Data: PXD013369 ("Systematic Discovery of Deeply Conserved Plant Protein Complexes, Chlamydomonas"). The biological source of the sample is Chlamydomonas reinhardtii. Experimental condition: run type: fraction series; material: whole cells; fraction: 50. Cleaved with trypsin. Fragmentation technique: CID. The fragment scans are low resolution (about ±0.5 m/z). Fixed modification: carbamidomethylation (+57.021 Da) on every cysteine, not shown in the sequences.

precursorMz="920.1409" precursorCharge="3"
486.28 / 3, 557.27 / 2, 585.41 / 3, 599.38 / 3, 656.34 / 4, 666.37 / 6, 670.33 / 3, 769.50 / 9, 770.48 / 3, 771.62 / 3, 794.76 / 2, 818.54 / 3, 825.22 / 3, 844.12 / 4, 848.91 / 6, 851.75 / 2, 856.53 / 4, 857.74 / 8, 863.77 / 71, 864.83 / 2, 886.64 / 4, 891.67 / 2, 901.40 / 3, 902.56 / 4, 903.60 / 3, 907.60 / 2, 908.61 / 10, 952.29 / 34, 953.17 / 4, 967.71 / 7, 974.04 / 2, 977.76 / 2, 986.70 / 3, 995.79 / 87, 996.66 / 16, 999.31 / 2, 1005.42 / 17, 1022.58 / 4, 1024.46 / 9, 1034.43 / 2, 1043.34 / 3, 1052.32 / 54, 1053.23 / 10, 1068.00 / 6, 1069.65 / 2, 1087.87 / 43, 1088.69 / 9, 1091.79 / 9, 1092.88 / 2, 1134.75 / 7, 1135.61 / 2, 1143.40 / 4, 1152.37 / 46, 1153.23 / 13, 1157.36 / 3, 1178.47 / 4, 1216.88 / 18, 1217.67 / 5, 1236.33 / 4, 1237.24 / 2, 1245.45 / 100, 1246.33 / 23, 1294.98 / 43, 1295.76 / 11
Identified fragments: y21²⁺ 1245.45, y16²⁺ 995.79, y22³⁺ 863.77, y17²⁺ 1052.32, y19²⁺ 1152.37, y22²⁺ 1294.98, y18²⁺ 1087.87, y15²⁺ 952.29, y20²⁺ 1216.88, y14²⁺ 908.61, b8 769.50, b9 856.53, b7 656.34, y13²⁺ 844.12, b8 13C 770.48, y8 1069.65
Possible sequences:
  AVVGEEALSSEDLLYLEFLEKFEK, 90%
Monoisotopic mass: 2757.4000 Da
Error: +0.3 ppm
Matched intensity: 68%
Backbone bonds with an ion: 11 of 23
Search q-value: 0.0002
Protein: Vacuolar proton pump subunit B (CHLRE_02g076350v5, A8IA45)
Observed mass: 2757.401 Da